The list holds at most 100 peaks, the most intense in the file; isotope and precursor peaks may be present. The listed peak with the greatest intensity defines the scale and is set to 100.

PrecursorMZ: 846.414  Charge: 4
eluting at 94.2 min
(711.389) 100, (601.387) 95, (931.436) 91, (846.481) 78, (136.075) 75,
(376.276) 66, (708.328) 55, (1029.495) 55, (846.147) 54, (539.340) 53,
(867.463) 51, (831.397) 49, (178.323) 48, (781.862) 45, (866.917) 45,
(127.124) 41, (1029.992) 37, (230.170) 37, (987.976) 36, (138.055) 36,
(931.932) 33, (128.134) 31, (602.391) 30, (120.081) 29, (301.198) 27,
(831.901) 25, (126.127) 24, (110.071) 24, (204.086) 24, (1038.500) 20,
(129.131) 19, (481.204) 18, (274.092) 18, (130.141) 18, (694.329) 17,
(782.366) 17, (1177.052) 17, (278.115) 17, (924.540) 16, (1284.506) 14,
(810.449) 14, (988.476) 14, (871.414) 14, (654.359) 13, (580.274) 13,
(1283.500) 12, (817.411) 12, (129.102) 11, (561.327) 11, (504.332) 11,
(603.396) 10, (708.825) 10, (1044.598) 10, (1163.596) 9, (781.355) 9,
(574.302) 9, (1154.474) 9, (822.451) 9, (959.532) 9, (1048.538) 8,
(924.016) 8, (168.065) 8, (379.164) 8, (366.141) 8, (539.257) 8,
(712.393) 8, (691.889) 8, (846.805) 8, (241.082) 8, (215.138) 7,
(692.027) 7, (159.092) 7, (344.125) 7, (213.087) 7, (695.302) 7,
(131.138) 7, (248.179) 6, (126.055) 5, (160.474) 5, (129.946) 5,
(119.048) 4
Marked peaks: 376.28 y1 +K[TMT6plex] | 539.34 y2 +Y | 654.36 y3 +D | 711.39 y4 +G | 810.45 y5 +V | 561.33 b3 +[TMT6plex]-TMV | 1048.54 b8 | 708.33 b11++ +DDH | 781.86 b12++ +F | 831.40 b13++ +V | 866.92 b14++ +A | 931.44 b15++ +E | 987.98 b16++ +L | 1038.50 b17++ +T | 1177.05 b19++ +YN | 817.41 y12-NH3++ | 1029.50 b17-H2O++ | 215.14 int. LT | 278.12 int. YN | 379.16 int. TYN | 110.07 imm(H) | 120.08 imm(F) | 136.08 imm(Y) | 230.17 cleaved tag | 126.13 reporter ion | 127.12 reporter ion | 128.13 reporter ion | 129.13 reporter ion | 130.14 reporter ion | 131.14 reporter ion | 708.83 b11++ iso1 | 712.39 y4 iso1 | 782.37 b12++ iso1 | 831.90 b13++ iso1 | 931.93 b15++ iso1 | 988.48 b16++ iso1 | 1029.99 b17-H2O++ iso1
Possible identities:
* [TMT6plex]-TMVGFGPEDDHFVAELTYNYGVGDYK[TMT6plex]: 0.99
Cleavages seen: 15 of 25; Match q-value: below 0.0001; Taxon: Homo sapiens; Residues whose order the peaks leave open: T1-V3, G4-E8, D9-H11, Y18-N19, Y20-G21

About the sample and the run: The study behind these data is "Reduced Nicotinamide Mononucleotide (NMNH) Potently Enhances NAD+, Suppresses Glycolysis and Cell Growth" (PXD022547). The material is from Homo sapiens. The protease here was trypsin. Measured on Orbitrap Fusion Lumos (HCD).